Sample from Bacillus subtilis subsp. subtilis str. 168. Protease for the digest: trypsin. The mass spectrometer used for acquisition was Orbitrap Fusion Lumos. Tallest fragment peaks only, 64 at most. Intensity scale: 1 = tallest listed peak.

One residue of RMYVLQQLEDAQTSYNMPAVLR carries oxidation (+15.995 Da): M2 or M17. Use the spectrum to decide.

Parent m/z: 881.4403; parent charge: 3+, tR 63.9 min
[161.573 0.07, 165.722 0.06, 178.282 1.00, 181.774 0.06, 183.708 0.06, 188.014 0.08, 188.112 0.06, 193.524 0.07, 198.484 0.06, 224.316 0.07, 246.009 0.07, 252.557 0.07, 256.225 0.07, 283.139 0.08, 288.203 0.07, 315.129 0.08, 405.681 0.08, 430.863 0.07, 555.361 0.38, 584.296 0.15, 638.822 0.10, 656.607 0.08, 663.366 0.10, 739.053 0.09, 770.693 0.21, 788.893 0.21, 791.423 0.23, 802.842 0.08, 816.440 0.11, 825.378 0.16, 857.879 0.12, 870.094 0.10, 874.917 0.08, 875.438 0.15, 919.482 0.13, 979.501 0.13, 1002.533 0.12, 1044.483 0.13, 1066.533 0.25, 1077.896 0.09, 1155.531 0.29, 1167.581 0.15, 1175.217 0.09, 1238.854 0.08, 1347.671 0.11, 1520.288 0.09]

Evidence: b13^2 at 788.893, b6 at 791.423 and y9 at 1066.533. Fits M17. Does not fit M2. The modification lies on M17, hence RMYVLQQLEDAQTSYNM[+15.9949]PAVLR.

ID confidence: 0.99
Explained peaks: 288.20 is y2, 555.36 is y5, 816.44 is y7, 979.50 is y8, 1066.53 is y9, 1167.58 is y10, 584.30 is y10^2, 663.37 is b5, 791.42 is b6, 919.48 is b7, 638.82 is b10^2, 1347.67 is b11, 788.89 is b13^2, 1044.48 is b17^2, 1002.53 is y9-CH4SO, 875.44 is p-H2O^3, 315.13 is int(DAQ)